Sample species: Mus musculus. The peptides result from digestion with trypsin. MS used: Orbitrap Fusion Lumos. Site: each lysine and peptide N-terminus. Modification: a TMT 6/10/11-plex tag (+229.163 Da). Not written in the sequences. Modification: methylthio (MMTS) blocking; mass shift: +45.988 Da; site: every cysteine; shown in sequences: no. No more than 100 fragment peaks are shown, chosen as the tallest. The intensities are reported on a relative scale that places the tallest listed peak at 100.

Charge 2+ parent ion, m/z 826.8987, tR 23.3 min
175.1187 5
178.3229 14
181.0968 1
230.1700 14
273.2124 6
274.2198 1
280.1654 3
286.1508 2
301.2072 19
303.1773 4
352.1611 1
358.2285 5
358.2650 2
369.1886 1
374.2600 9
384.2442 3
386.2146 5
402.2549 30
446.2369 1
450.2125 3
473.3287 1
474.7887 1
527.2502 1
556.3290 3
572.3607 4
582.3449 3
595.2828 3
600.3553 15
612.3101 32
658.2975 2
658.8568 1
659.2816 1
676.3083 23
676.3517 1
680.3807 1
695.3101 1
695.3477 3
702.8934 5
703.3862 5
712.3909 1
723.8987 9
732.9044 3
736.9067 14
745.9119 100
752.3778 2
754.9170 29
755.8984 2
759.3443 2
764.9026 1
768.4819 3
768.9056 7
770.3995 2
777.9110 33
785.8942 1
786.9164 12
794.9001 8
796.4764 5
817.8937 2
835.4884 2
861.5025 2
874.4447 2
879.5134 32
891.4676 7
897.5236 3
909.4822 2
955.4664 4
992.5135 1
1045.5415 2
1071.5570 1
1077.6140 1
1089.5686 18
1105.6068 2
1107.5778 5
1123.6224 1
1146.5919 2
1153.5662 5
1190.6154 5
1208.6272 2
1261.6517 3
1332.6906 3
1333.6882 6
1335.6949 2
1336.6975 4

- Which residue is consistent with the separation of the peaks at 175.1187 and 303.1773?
  A residue mass of 128.0586, that of glutamine (Q), matches the observed gap of 128.0586.

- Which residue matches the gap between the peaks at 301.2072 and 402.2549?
  Gap 101.0477: threonine (T), residue mass 101.0477.

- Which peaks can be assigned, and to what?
  175.1187 (y1), 230.1700 (intact tag), 273.2124 (a1), 286.1508 (y2-NH3), 301.2072 (b1), 303.1773 (y2), 374.2600 (a2), 384.2442 (b2-H2O), 386.2146 (y3-CH4SO), 402.2549 (b2), 450.2125 (y3), 572.3607 (a4), 582.3449 (b4-H2O), 600.3553 (b4), 612.3101 (y5-CH4SO), 658.2975 (y5-H2O), 659.2816 (y5-NH3), 676.3083 (y5), 759.3443 (y6-H3PO4), 768.4819 (a6), 777.9110 (p-H3PO4^2), 794.9001 (p-CH4SO^2), 796.4764 (b6), 817.8937 (p-H2O^2), 879.5134 (b7-H3PO4), 955.4664 (y8-H3PO4), 1105.6068 (b9-H3PO4), 1153.5662 (y10-H3PO4)

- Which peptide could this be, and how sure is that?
  ATPTPVT[+79.9663]PEM[+15.9949]QR 0.99